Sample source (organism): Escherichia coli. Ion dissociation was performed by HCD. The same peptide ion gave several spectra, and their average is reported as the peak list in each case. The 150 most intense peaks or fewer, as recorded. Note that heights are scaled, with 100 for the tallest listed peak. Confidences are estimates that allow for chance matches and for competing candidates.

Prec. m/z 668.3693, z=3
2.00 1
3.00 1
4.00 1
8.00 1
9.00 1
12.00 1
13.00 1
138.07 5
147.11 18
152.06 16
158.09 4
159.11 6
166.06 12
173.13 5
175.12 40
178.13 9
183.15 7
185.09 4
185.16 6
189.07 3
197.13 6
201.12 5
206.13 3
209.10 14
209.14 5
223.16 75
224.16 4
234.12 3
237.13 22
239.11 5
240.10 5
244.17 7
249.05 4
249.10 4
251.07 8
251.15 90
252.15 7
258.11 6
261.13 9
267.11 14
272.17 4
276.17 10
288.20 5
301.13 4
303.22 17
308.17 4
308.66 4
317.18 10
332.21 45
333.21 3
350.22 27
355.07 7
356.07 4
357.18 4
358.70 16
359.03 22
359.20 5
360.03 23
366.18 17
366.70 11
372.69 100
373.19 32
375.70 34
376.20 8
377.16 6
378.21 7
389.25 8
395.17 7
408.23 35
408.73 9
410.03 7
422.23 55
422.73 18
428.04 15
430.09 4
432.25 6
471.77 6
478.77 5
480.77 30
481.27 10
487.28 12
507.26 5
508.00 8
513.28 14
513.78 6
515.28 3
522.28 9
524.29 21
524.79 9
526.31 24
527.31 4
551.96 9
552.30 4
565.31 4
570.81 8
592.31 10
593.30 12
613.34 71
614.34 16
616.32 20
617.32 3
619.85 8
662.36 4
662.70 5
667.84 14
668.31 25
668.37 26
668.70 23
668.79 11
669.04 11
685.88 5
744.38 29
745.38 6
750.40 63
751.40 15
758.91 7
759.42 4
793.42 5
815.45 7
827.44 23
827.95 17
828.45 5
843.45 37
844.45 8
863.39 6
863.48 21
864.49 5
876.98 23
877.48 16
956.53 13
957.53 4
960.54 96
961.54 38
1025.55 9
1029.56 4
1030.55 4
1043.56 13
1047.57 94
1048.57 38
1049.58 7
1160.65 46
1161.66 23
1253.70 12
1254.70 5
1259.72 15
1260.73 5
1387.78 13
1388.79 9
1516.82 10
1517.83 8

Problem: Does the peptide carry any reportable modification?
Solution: None to report.

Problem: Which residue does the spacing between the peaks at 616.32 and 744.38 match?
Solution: That is a gap of 128.06, so it matches glutamine (Q) (residue mass 128.06).

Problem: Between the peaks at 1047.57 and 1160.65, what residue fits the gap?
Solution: They sit 113.08 apart, and that matches leucine or isoleucine (L/I) (residue mass 113.08).

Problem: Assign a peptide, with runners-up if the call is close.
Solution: HLVHEQVISPLHSHLTR - 99%

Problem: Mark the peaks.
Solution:
* 158.09 = y1-NH3
* 173.13 = internal IS-CO
* 175.12 = y1
* 185.09 = internal SP
* 201.12 = internal IS
* 209.14 = internal VH-CO
* 223.16 = a2
* 224.16 = a2 isotope
* 237.13 = internal VH
* 239.11 = internal HE-CO
* 240.10 = internal EQ-H2O
* 249.10 = internal HE-H2O
* 251.15 = b2
* 252.15 = b2 isotope
* 258.11 = internal EQ
* 267.11 = internal HE
* 276.17 = y2
* 308.66 = b5++
* 332.21 = b3-H2O
* 333.21 = b3-H2O isotope
* 350.22 = b3
* 357.18 = internal EQV
* 366.18 = internal VHE
* 366.70 = y6-H2O++
* 372.69 = b6++
* 373.19 = b6++ isotope
* 375.70 = y6++
* 376.20 = y6++ isotope
* 377.16 = internal HEQ-H2O
* 389.25 = y3
* 395.17 = internal HEQ
* 422.23 = b7++
* 422.73 = b7++ isotope
* 432.25 = y7++
* 471.77 = y8-H2O++
* 478.77 = b8++
* 480.77 = y8++
* 481.27 = y8++ isotope
* 487.28 = b4
* 513.28 = b9-H2O++
* 513.78 = b9-H2O++ isotope
* 515.28 = y9-H2O++
* 522.28 = b9++
* 524.29 = y9++
* 524.79 = y9++ isotope
* 526.31 = y4
* 527.31 = y4 isotope
* 551.96 = y14+++
* 552.30 = y14+++ isotope
* 570.81 = b10++
* 613.34 = y5
* 614.34 = y5 isotope
* 616.32 = b5
* 617.32 = b5 isotope
* 662.36 = precursor-H2O+++
* 662.70 = precursor-H2O+++ isotope
* 668.37 = precursor+++
* 668.70 = precursor+++ isotope
* 669.04 = precursor+++ 2nd isotope
* 685.88 = y12-NH3++
* 744.38 = b6
* 745.38 = b6 isotope
* 750.40 = y6
* 751.40 = y6 isotope
* 758.91 = y13++
* 759.42 = y13++ isotope
* 815.45 = a7
* 827.44 = y14++
* 827.95 = y14++ isotope
* 828.45 = y14++ 2nd isotope
* 843.45 = b7
* 844.45 = b7 isotope
* 863.48 = y7
* 864.49 = y7 isotope
* 876.98 = y15++
* 877.48 = y15++ isotope
* 956.53 = b8
* 957.53 = b8 isotope
* 960.54 = y8
* 961.54 = y8 isotope
* 1025.55 = b9-H2O
* 1029.56 = y9-H2O
* 1030.55 = y9-NH3
* 1043.56 = b9
* 1047.57 = y9
* 1048.57 = y9 isotope
* 1049.58 = y9 2nd isotope
* 1160.65 = y10
* 1161.66 = y10 isotope
* 1253.70 = b11
* 1254.70 = b11 isotope
* 1259.72 = y11
* 1260.73 = y11 isotope
* 1387.78 = y12
* 1388.79 = y12 isotope
* 1516.82 = y13
* 1517.83 = y13 isotope